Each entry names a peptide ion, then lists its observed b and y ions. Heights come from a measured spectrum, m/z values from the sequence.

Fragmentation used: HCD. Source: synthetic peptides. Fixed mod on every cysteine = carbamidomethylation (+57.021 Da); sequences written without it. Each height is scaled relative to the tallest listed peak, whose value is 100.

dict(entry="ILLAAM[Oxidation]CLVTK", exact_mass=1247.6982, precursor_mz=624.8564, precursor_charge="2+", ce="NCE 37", peaks=[
    (147.113, 9, "y1"),
    (227.175, 100, "b2"),
    (248.160, 21, "y2"),
    (340.259, 11, "b3"),
    (347.229, 14, "y3"),
    (384.193, 3, "y6^2"),
    (411.297, 2, "b4"),
    (419.712, 5, "y7^2"),
    (455.230, 3, "y8^2"),
    (460.313, 9, "y4"),
    (620.344, 19, "y5"),
    (767.379, 13, "y6"),
    (838.416, 29, "y7"),
    (909.453, 39, "y8"),
    (1022.537, 27, "y9"),
    (1135.621, 4, "y10")
])

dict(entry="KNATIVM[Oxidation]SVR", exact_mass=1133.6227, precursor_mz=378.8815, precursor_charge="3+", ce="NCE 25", peaks=[
    (175.119, 11, "y1"),
    (243.145, 4, "b2"),
    (254.631, 6, "y4^2"),
    (274.187, 6, "y2"),
    (304.165, 16, "y5^2"),
    (314.182, 3, "b3"),
    (361.219, 59, "y3"),
    (415.230, 25, "b4"),
    (508.255, 100, "y4"),
    (528.314, 93, "b5"),
    (607.323, 25, "y5"),
    (627.382, 20, "b6"),
    (720.407, 1, "y6")
])

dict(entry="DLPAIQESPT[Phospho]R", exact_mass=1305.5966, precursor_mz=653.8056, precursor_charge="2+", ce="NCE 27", peaks=[
    (175.119, 4, "y1"),
    (229.118, 8, "b2"),
    (326.171, 9, "b3"),
    (397.208, 17, "b4"),
    (453.186, 2, "y3"),
    (455.705, 1, "y7^2"),
    (510.292, 5, "b5"),
    (539.750, 100, "y9^2"),
    (596.292, 2, "y10^2"),
    (638.351, 1, "b6"),
    (669.260, 8, "y5"),
    (767.393, 1, "b7"),
    (797.319, 14, "y6"),
    (910.403, 15, "y7"),
    (981.440, 9, "y8"),
    (1078.493, 26, "y9")
])

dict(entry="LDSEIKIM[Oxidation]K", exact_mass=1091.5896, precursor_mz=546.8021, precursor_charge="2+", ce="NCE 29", peaks=[
    (147.113, 19, "y1"),
    (229.118, 66, "b2"),
    (294.148, 16, "y2"),
    (316.150, 13, "b3"),
    (324.709, 4, "y5^2"),
    (407.232, 23, "y3"),
    (432.747, 100, "y7^2"),
    (445.193, 20, "b4"),
    (490.260, 66, "y8^2"),
    (535.327, 37, "y4"),
    (558.277, 6, "b5"),
    (648.411, 45, "y5"),
    (686.372, 10, "b6"),
    (777.454, 17, "y6"),
    (799.456, 8, "b7"),
    (864.486, 78, "y7"),
    (946.491, 7, "b8"),
    (979.513, 47, "y8")
])

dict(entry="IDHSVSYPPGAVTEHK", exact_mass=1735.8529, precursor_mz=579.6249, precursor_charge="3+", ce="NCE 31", peaks=[
    (147.113, 11, "y1"),
    (284.172, 14, "y2"),
    (366.177, 7, "b3"),
    (371.198, 1, "y7^2"),
    (401.690, 1, "b7^2"),
    (413.214, 4, "y3"),
    (419.725, 21, "y8^2"),
    (450.217, 1, "b8^2"),
    (453.209, 6, "b4"),
    (468.251, 86, "y9^2"),
    (514.262, 14, "y4"),
    (552.278, 9, "b5"),
    (613.330, 7, "y5"),
    (639.310, 18, "b6"),
    (684.367, 7, "y6"),
    (741.389, 26, "y7"),
    (802.373, 39, "b7"),
    (838.442, 100, "y8"),
    (935.495, 10, "y9")
])

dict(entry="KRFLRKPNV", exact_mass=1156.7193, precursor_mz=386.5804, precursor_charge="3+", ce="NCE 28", peaks=[
    (118.086, 20, "y1"),
    (232.129, 4, "y2"),
    (285.203, 2, "b2"),
    (329.182, 3, "y3"),
    (351.232, 6, "b5^2"),
    (415.280, 19, "b6^2"),
    (457.277, 4, "y4"),
    (463.806, 8, "b7^2"),
    (515.319, 2, "y8^2"),
    (520.827, 100, "b8^2")
])

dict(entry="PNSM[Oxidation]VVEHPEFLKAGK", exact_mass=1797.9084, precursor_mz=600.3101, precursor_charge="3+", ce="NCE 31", peaks=[
    (147.113, 23, "y1"),
    (204.134, 27, "y2"),
    (212.103, 61, "b2"),
    (275.171, 33, "y3"),
    (299.135, 15, "b3"),
    (403.266, 15, "y4"),
    (445.261, 83, "y8^2"),
    (446.170, 12, "b4"),
    (455.708, 20, "b8^2"),
    (513.790, 16, "y9^2"),
    (545.239, 13, "b5"),
    (568.756, 12, "b10^2"),
    (578.311, 10, "y10^2"),
    (627.846, 28, "y11^2"),
    (642.290, 6, "b11^2"),
    (644.307, 6, "b6"),
    (663.419, 33, "y6"),
    (677.380, 30, "y12^2"),
    (698.832, 5, "b12^2"),
    (750.898, 13, "y13^2"),
    (773.350, 20, "b7"),
    (792.461, 19, "y7"),
    (794.414, 45, "y14^2"),
    (851.435, 58, "y15^2"),
    (889.514, 100, "y8"),
    (910.409, 25, "b8"),
    (1026.573, 23, "y9"),
    (1155.616, 16, "y10"),
    (1254.684, 12, "y11")
])

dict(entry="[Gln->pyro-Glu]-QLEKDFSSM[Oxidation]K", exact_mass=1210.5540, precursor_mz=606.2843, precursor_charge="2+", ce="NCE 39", peaks=[
    (147.113, 66, "y1"),
    (225.123, 22, "b2"),
    (294.148, 31, "y2"),
    (354.166, 9, "b3"),
    (381.180, 24, "y3"),
    (429.705, 12, "y7^2"),
    (468.212, 26, "y4"),
    (482.261, 10, "b4"),
    (550.768, 2, "y9^2"),
    (597.288, 100, "b5"),
    (615.281, 25, "y5"),
    (730.308, 34, "y6"),
    (744.356, 27, "b6"),
    (831.388, 9, "b7"),
    (858.403, 11, "y7"),
    (918.420, 5, "b8"),
    (987.445, 2, "y8")
])

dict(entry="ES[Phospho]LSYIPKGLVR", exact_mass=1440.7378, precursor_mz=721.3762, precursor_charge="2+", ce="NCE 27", peaks=[
    (175.119, 4, "y1"),
    (274.187, 1, "y2"),
    (335.224, 2, "y6^2"),
    (391.766, 2, "y7^2"),
    (444.293, 5, "y4"),
    (473.298, 2, "y8^2"),
    (516.814, 7, "y9^2"),
    (572.388, 2, "y5"),
    (573.356, 7, "y10^2"),
    (656.855, 1, "y11^2"),
    (669.441, 100, "y6"),
    (782.525, 19, "y7"),
    (945.588, 8, "y8"),
    (1032.620, 11, "y9")
])

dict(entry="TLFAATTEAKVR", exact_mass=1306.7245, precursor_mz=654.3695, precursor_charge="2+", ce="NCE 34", peaks=[
    (175.119, 14, "y1"),
    (215.139, 100, "b2"),
    (274.187, 6, "y2"),
    (352.208, 4, "y6^2"),
    (362.207, 34, "b3"),
    (402.282, 6, "y3"),
    (402.732, 9, "y7^2"),
    (433.245, 9, "b4"),
    (438.251, 19, "y8^2"),
    (473.319, 22, "y4"),
    (473.769, 18, "y9^2"),
    (504.282, 2, "b5"),
    (547.304, 36, "y10^2"),
    (602.362, 15, "y5"),
    (603.846, 3, "y11^2"),
    (703.410, 35, "y6"),
    (804.457, 59, "y7"),
    (875.495, 70, "y8"),
    (946.532, 69, "y9"),
    (1093.600, 62, "y10")
])

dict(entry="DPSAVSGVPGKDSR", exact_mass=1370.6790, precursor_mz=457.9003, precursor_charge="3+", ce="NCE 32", peaks=[
    (175.119, 5, "y1"),
    (213.087, 13, "b2"),
    (262.151, 47, "y2"),
    (281.651, 2, "y5^2"),
    (300.119, 10, "b3"),
    (330.177, 91, "y6^2"),
    (371.156, 6, "b4"),
    (377.178, 6, "y3"),
    (379.711, 2, "y7^2"),
    (408.222, 4, "y8^2"),
    (451.738, 21, "y9^2"),
    (470.225, 5, "b5"),
    (501.272, 12, "y10^2"),
    (505.273, 4, "y4"),
    (536.791, 6, "y11^2"),
    (562.294, 20, "y5"),
    (580.307, 9, "y12^2"),
    (614.278, 4, "b7"),
    (659.347, 100, "y6"),
    (758.416, 2, "y7"),
    (815.437, 8, "y8"),
    (902.469, 17, "y9"),
    (1001.537, 2, "y10")
])

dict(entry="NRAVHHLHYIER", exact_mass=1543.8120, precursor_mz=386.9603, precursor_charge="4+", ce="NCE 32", peaks=[
    (175.119, 63, "y1"),
    (271.151, 24, "b2"),
    (289.662, 7, "b5^2"),
    (290.658, 5, "y4^2"),
    (304.162, 61, "y2"),
    (323.175, 10, "y7^3"),
    (342.188, 39, "b3"),
    (358.191, 59, "b6^2"),
    (359.188, 17, "y5^2"),
    (368.861, 5, "y8^3"),
    (414.733, 22, "b7^2"),
    (415.730, 7, "y6^2"),
    (417.246, 100, "y3"),
    (441.257, 61, "b4"),
    (483.262, 20, "b8^2"),
    (484.259, 20, "y7^2"),
    (578.316, 80, "b5"),
    (580.309, 80, "y4"),
    (715.375, 17, "b6"),
    (717.368, 49, "y5"),
    (828.459, 29, "b7"),
    (830.452, 20, "y6")
])

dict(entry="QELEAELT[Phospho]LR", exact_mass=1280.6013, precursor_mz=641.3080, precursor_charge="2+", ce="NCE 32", peaks=[
    (175.119, 83, "y1"),
    (258.108, 86, "b2"),
    (288.203, 100, "y2"),
    (371.193, 32, "b3"),
    (469.217, 15, "y3"),
    (500.235, 14, "b4"),
    (582.301, 24, "y4"),
    (711.344, 22, "y5"),
    (782.381, 87, "y6"),
    (911.423, 41, "y7"),
    (1024.507, 53, "y8")
])